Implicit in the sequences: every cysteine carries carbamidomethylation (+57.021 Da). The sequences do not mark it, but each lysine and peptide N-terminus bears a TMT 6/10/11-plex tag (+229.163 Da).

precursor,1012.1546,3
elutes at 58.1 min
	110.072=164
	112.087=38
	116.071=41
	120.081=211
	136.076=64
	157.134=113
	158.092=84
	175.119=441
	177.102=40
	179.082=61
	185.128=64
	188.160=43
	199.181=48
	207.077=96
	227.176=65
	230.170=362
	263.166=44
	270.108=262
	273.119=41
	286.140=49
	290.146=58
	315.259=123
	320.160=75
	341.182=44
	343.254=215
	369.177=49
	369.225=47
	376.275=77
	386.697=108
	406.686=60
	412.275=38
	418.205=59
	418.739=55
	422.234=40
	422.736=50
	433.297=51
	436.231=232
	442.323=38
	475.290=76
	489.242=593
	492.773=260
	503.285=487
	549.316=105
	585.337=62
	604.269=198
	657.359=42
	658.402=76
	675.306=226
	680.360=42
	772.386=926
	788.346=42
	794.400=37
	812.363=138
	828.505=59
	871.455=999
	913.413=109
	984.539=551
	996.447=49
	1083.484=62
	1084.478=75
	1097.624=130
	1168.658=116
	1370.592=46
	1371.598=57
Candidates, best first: {"LCPGDVILAIDGFGTESM[+15.9949]THADAQDR": "99%"}
Chemical formula: C125[13C]4H205N34[15N]O45S2; Theoretical neutral mass: 3033.4375 Da; Cleavages seen: 16 of 25; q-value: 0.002; Protein match: PDZ and LIM domain protein 3 (Pdlim3, O70209); Taxon: Mus musculus; Order not shown by the fragments: P3-G4, I10-M18
Matched peaks:
	110.072=164 (imm. H)
	112.087=38 (imm. R-NH3)
	116.071=41 (?)
	120.081=211 (imm. F)
	136.076=64 (?)
	157.134=113 (int. LA-CO)
	158.092=84 (y1-NH3)
	175.119=441 (y1)
	177.102=40 (?)
	179.082=61 (?)
	185.128=64 (int. LA)
	188.160=43 (?)
	199.181=48 (int. IL-CO)
	207.077=96 (?)
	227.176=65 (int. IL)
	230.170=362 (whole tag)
	263.166=44 (?)
	270.108=262 (int. PGD)
	273.119=41 (y2-NH3)
	286.140=49 (int. IDG)
	290.146=58 (y2)
	315.259=123 (a1)
	320.160=75 (?)
	341.182=44 (?)
	343.254=215 (b1)
	369.177=49 (int. PGDV)
	369.225=47 (?)
	376.275=77 (?)
	386.697=108 (?)
	406.686=60 (y7^2)
	412.275=38 (?)
	418.205=59 (y3)
	418.739=55 (?)
	422.234=40 (?)
	422.736=50 (?)
	433.297=51 (?)
	436.231=232 (?)
	442.323=38 (?)
	475.290=76 (a2)
	489.242=593 (y4)
	492.773=260 (?)
	503.285=487 (b2)
	549.316=105 (?)
	585.337=62 (?)
	604.269=198 (y5)
	657.359=42 (b4)
	658.402=76 (?)
	675.306=226 (y6)
	680.360=42 (?)
	772.386=926 (b5)
	788.346=42 (?)
	794.400=37 (?)
	812.363=138 (y7)
	828.505=59 (?)
	871.455=999 (b6)
	913.413=109 (y8)
	984.539=551 (b7)
	996.447=49 (y9-CH4SO)
	1083.484=62 (y10-CH4SO)
	1084.478=75 (y10-CH4SO+i)
	1097.624=130 (b8)
	1168.658=116 (b9)
	1370.592=46 (y13-CH4SO)
	1371.598=57 (y13-CH4SO+i)

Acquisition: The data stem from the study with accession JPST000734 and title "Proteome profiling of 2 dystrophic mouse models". Species: Mus musculus. Conditions of this sample: strain: C57BL/6 background; material: tibialis anterior muscle; health: mixed: healthy and Duchenne muscular dystrophy models; multiplexed genotypes: wild type, mdx, mdx52 (3 mice each); fraction: IEF fraction 13. Proteins were subjected to digestion with trypsin. Recorded with HCD fragmentation (instrument: Q Exactive).